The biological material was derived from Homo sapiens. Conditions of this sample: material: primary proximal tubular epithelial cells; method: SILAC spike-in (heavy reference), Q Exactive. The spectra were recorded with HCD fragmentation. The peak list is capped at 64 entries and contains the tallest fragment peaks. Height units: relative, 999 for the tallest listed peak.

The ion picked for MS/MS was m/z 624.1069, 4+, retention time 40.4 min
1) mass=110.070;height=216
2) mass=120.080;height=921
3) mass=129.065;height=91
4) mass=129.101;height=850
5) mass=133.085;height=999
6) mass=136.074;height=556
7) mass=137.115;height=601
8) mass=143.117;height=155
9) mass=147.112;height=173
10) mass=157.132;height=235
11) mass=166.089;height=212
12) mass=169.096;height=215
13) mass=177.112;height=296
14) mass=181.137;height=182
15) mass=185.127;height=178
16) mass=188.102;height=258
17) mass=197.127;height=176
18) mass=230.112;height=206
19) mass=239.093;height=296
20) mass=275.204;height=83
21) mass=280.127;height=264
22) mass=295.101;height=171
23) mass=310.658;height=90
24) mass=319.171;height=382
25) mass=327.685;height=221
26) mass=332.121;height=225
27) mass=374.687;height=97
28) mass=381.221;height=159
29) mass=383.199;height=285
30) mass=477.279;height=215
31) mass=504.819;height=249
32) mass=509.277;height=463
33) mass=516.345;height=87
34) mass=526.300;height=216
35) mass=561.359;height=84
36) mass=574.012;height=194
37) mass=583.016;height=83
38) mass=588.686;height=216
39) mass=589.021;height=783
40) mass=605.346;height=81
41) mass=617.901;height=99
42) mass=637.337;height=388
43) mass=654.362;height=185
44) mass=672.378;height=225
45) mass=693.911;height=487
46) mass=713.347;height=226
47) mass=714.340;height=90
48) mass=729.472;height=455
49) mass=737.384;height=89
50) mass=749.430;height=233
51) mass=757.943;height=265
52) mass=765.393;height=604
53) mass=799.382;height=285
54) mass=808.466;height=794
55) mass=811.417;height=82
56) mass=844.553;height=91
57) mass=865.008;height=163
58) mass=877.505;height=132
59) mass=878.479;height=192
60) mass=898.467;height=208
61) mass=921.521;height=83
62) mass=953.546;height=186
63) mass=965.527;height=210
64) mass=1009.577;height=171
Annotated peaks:
147.112: y1 +K
275.204: y2 +K
516.345: y5 +GAL
844.553: y8 +KSL
693.911: y13(2+)
757.943: y14(2+) +Q
808.466: y15(2+) +T
865.008: y16(2+) +L
381.221: b3 +[Gln->pyro-Glu]-QRL
509.277: b4 +Q
637.337: b5 +Q
319.171: b5(2+)
765.393: b6 +Q
383.199: b6(2+)
878.479: b7 +L
129.101: y1-H2O
749.430: y14-NH3(2+)
310.658: b5-NH3(2+)
374.687: b6-NH3(2+)
What it could be: {"[Gln->pyro-Glu]-QRLQQQLTQAQETLKSLGALKK": "99%"}
PTMs: cyclisation to pyroglutamate on the N-terminus
Calculated monoisotopic mass: 2492.4075 Da
Precursor mass error: -3.6 ppm
Share of listed intensity explained: 34%
Bonds covered: 11 of 21
From protein: Transducin beta-like protein 2 (TBL2, Q9Y4P3)
Species: Homo sapiens
Neutral mass: 2492.398 Da
Order taken from the database: Q1-L3, A10-L14, K15-L17, G18-L20